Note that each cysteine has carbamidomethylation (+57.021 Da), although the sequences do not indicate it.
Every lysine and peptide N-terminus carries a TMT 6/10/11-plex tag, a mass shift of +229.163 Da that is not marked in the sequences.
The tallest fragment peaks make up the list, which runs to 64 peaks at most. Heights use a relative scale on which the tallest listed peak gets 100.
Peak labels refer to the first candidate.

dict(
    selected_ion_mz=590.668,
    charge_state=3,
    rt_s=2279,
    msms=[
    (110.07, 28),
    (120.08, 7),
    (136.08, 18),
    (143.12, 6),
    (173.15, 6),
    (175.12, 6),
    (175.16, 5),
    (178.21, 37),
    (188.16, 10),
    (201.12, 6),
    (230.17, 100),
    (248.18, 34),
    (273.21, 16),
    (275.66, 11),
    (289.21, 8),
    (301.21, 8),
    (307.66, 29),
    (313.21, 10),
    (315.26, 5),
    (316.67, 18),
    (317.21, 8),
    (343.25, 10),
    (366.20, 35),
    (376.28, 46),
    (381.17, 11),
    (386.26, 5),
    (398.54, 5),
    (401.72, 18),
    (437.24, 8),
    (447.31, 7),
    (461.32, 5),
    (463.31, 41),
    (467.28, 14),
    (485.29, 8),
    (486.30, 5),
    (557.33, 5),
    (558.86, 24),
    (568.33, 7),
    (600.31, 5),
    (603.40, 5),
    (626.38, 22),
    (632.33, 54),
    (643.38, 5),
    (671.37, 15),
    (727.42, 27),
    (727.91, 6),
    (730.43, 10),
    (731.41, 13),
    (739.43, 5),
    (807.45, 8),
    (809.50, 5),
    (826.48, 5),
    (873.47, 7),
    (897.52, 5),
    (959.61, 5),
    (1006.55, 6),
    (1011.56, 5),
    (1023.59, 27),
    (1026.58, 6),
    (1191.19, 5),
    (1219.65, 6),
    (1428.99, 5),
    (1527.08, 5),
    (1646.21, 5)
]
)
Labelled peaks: 376.28 (y1) | 463.31 (y2) | 626.38 (y3) | 727.42 (y4) | 826.48 (y5) | 897.52 (y6) | 301.21 (b1) | 485.29 (b3) | 632.33 (b4) | 731.41 (b5) | 873.47 (b7) | 467.28 (b3-H2O) | 568.33 (b4-CH4SO) | 273.21 (a1) | 136.08 (imm(Y)) | 230.17 (tag ion)
Top candidate: APSM[Oxidation]VAAAVTYSK
Est. probability: 0.99
Modified residues: oxidation on M4; Theoretical neutral mass: 1768.9799 Da; Explained intensity: 43%; Backbone bonds with an ion: 10 of 12; Observed mass: 1768.982 Da

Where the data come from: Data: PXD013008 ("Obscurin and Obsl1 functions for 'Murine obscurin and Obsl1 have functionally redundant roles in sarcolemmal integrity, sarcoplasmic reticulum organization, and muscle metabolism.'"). Source organism: Mus musculus. The sample: run type: fraction series; material: soleus muscle. Protein cleavage by trypsin. Measured on LTQ Orbitrap Elite (HCD).